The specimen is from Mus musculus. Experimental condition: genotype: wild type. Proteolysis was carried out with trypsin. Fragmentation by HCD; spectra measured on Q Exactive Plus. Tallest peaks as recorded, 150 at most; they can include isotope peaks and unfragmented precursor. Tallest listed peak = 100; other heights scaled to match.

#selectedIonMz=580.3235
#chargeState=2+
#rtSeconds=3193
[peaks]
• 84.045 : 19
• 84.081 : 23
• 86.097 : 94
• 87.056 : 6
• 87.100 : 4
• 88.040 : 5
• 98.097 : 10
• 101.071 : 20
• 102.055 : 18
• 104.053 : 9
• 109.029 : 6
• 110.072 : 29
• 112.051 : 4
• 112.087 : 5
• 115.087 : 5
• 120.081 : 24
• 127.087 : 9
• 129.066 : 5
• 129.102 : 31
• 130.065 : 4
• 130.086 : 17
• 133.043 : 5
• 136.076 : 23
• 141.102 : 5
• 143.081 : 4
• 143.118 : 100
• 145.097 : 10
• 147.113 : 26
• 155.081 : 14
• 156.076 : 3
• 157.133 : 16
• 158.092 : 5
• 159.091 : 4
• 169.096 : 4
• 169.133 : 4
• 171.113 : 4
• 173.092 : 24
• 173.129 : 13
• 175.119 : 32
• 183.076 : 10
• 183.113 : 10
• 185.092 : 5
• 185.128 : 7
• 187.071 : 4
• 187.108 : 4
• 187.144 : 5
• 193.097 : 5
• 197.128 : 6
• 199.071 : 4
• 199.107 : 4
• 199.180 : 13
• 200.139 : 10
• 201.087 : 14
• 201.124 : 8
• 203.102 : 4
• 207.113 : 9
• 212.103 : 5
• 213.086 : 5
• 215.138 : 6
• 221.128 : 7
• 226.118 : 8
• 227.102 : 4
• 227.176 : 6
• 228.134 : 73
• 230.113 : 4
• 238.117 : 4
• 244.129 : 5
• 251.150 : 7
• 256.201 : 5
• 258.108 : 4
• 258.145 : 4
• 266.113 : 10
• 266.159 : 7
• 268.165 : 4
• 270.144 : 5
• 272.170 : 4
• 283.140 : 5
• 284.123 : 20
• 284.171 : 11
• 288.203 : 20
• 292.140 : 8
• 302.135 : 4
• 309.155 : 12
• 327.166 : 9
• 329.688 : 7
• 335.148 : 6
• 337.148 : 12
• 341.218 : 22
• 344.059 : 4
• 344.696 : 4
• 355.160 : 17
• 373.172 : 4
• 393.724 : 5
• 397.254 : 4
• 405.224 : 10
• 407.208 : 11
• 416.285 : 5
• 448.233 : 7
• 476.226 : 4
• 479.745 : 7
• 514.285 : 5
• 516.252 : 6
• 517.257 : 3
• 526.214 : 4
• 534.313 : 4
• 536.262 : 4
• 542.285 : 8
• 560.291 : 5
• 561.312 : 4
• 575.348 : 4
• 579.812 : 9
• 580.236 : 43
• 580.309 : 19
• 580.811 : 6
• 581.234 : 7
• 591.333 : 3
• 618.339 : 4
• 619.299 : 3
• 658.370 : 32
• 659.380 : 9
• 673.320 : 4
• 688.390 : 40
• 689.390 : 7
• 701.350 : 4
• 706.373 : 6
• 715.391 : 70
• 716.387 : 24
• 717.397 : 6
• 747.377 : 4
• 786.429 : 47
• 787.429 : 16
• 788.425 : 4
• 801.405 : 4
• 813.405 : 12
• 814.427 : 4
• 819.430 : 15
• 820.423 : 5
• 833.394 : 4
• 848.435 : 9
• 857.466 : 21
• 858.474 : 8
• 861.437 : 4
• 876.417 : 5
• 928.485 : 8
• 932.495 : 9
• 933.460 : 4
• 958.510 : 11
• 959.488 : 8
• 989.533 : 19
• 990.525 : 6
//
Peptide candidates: {"[Carbamidomethyl]-IGIMPGHIHK": 0.85, "something else": 0.15}
Formula: C52H86N16O12S
Calculated mass: 1158.6332 Da
Error: -0.6 ppm
Share of listed intensity explained: 34%
From protein: Succinate--CoA ligase [ADP/GDP-forming] subunit alpha, mitochondrial (Suclg1, Q9WUM5)
Protein positions: 183-192
Species: Mus musculus
Precursor neutral mass: 1158.632 Da
Ion assignments: 84.081 is imm(K-NH3), 86.097 is imm(L/I), 87.100 is imm(L/I) M+1, 104.053 is imm(M), 110.072 is imm(H), 129.102 is y1-H2O, 130.086 is y1-NH3, 143.118 is a1, 147.113 is y1, 171.113 is b1, 200.139 is a2, 228.134 is b2, 266.159 is y2-H2O, 284.171 is y2, 292.140 is internal PGH, 341.218 is b3, 344.696 is y6++, 397.254 is y3, 405.224 is internal PGHI, 534.313 is y4, 542.285 is internal PGHIH, 591.333 is y5, 688.390 is y6, 689.390 is y6 M+1, 819.430 is y7, 989.533 is y9